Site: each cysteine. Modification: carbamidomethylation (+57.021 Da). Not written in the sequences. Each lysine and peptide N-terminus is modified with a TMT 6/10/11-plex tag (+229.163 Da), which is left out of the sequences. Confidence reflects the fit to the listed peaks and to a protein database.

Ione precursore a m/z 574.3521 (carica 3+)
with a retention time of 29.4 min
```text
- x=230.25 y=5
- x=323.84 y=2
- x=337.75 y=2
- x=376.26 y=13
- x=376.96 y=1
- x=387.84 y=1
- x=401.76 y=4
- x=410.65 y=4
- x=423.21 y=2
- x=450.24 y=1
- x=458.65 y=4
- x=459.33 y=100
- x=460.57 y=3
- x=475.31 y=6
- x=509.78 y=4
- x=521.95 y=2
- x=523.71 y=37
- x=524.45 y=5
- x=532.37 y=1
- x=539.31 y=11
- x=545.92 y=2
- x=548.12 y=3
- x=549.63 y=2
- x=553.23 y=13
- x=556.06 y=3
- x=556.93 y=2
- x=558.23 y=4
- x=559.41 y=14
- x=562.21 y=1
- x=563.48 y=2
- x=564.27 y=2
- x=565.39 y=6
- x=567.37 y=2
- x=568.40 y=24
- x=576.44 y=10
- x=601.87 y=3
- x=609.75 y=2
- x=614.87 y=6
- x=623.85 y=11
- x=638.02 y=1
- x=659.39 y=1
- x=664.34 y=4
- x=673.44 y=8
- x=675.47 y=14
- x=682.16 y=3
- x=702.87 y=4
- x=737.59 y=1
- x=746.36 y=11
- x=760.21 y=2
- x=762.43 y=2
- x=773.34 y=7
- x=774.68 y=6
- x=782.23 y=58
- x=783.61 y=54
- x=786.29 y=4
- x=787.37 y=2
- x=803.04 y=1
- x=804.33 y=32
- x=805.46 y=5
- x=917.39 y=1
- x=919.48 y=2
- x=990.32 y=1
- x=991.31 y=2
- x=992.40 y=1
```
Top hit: SKQDEVTVK [near certain, 99%]
Modified residues: only the fixed ones | Chemical formula: C67[13C]12H136N15[15N]3O23 | Calculated monoisotopic mass: 1720.0339 Da | Explained intensity: 55% | Protein match: Monocarboxylate transporter 2 (Slc16a7, O70451) | Protein positions: 459-467 | Residues the ladder does not order: none
Peak assignments: 337.75 = b2++; 376.26 = y1+; 401.76 = b3++; 459.33 = b4++; 475.31 = y2+; 523.71 = b5++; 524.45 = y7++; 559.41 = y3-NH3+; 568.40 = parent-H2O+++; 576.44 = y3+; 614.87 = b7-H2O++; 623.85 = b7++; 664.34 = b8-H2O++; 673.44 = b8++; 675.47 = y4+; 702.87 = y8++; 804.33 = y5+; 805.46 = y5+ isotope; 919.48 = y6+

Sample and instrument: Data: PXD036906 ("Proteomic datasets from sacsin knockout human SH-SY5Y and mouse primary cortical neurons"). The specimen is from Mus musculus. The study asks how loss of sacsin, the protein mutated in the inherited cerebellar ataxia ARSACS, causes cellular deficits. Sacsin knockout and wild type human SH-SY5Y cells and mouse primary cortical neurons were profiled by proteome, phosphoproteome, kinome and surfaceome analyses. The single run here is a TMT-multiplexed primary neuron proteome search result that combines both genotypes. Proteolysis was carried out with trypsin. Which fragmentation method? CID. Fragments were measured at unit resolution, so match them within 0.5 m/z.